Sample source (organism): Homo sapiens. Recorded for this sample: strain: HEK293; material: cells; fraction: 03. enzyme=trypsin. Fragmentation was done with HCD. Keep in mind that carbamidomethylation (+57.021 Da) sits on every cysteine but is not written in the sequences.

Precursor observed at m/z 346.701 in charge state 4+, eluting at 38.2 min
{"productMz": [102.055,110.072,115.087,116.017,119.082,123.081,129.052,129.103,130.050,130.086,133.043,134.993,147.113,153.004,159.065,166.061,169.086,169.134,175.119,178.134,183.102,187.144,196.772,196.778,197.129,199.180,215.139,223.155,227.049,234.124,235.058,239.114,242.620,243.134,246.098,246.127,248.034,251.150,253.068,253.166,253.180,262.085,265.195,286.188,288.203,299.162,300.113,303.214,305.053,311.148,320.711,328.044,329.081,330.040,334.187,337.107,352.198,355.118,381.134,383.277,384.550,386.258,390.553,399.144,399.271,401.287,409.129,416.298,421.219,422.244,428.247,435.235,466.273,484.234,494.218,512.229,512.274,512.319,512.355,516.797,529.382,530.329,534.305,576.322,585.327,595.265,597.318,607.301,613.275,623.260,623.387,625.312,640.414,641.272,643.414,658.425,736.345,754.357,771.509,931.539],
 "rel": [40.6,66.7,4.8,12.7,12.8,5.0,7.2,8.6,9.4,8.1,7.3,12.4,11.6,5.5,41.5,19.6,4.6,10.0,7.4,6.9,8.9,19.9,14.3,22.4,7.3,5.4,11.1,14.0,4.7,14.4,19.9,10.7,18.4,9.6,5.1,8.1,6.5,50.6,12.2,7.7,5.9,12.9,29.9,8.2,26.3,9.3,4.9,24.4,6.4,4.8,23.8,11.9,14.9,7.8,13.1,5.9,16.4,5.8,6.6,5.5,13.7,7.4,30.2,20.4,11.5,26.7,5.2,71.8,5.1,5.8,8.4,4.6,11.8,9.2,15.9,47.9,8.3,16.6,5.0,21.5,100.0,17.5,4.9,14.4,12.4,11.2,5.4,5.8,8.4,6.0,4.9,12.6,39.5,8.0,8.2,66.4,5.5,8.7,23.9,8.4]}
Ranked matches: {"TLHTCLELLRK": "confident"}
Modifications: only the fixed ones
Bonds covered: 10 of 10
Annotation: 102.055 is imm. E | 110.072 is imm. H | 129.103 is y1-H2O+ | 130.086 is y1-NH3+ | 133.043 is imm. C(cam) | 147.113 is y1+ | 187.144 is a2+ | 197.129 is b2-H2O+ | 215.139 is b2+ | 223.155 is internal LH-CO | 239.114 is internal HT | 243.134 is internal LE | 251.150 is internal LH | 262.085 is internal TC | 265.195 is y4++ | 286.188 is y2-NH3+ | 303.214 is y2+ | 320.711 is y5-H2O++ | 334.187 is b3-H2O+ | 352.198 is b3+ | 381.134 is internal HTC-H2O | 383.277 is internal LLR | 386.258 is y6++ | 390.553 is y9+++ | 399.144 is internal HTC | 399.271 is y3-NH3+ | 416.298 is y3+ | 428.247 is y10+++ | 435.235 is b4-H2O+ | 466.273 is y7++ | 512.229 is internal LHTC | 512.319 is internal ELLR | 512.355 is y4-NH3+ | 516.797 is y8++ | 529.382 is y4+ | 576.322 is y9-H2O++ | 585.327 is y9++ | 595.265 is b5-H2O+ | 613.275 is b5+ | 640.414 is y5-H2O+ | 658.425 is y5+ | 771.509 is y6+ | 931.539 is y7+